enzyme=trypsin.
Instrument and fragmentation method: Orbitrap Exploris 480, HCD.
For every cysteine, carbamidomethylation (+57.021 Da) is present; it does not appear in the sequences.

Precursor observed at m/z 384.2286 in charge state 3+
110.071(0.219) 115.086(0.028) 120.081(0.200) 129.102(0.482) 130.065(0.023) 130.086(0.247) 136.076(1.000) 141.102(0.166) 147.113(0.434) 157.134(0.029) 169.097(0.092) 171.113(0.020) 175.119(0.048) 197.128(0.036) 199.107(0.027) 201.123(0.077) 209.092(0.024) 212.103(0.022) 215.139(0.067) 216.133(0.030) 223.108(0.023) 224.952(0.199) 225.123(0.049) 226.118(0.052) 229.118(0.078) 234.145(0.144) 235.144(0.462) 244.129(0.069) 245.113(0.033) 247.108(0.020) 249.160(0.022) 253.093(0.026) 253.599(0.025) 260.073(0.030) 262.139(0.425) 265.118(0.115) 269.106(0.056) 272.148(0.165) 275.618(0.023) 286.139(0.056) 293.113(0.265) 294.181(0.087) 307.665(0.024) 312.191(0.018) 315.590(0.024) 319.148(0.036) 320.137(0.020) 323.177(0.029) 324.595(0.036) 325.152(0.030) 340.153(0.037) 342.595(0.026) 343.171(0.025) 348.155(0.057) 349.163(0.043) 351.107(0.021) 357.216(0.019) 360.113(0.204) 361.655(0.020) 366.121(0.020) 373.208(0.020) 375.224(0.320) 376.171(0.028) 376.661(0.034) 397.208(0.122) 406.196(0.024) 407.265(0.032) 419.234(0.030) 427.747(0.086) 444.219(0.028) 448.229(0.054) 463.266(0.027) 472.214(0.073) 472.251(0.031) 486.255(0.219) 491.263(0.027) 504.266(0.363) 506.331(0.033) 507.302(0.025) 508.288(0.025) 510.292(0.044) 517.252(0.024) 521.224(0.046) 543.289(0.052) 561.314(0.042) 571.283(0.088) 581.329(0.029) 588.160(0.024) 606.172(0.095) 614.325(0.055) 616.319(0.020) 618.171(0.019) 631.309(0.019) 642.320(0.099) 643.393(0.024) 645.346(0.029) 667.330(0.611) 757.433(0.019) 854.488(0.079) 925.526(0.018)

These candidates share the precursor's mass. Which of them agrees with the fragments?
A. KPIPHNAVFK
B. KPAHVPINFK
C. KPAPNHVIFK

C, which is KPAPNHVIFK. Matched fragment ions of the b and y series: 5 for A, 6 for B and 13 for C.

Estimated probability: 99%
Fragment matches: 147.11 y1, 294.18 y2, 407.27 y3, 506.33 y4, 643.39 y5, 757.43 y6, 854.49 y7, 427.75 y7^2, 925.53 y8, 463.27 y8^2, 508.29 b5, 645.35 b6, 323.18 b6^2, 129.10 y1-18, 130.09 y1-17, 419.23 y7-17^2, 491.26 b5-17, 110.07 imm(H), 120.08 imm(F)